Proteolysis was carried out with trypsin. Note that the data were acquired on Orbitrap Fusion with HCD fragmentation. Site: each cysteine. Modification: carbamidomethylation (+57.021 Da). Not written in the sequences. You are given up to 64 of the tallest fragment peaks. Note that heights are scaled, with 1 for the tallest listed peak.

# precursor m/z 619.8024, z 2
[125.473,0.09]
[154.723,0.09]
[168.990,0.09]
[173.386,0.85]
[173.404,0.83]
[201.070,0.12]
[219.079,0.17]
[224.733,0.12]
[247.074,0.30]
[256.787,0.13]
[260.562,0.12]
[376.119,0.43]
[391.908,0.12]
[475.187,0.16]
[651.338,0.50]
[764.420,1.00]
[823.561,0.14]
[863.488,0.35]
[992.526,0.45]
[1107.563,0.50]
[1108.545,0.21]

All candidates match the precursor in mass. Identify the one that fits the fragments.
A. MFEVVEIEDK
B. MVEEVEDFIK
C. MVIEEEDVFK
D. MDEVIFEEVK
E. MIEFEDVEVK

Selected: D, MDEVIFEEVK.

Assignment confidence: secure, 99%
Interpreted peaks:
764.420 y6
651.338 y5
1107.563 y9
992.526 y8
376.119 b3
863.488 y7
247.074 b2
219.079 a2
475.187 b4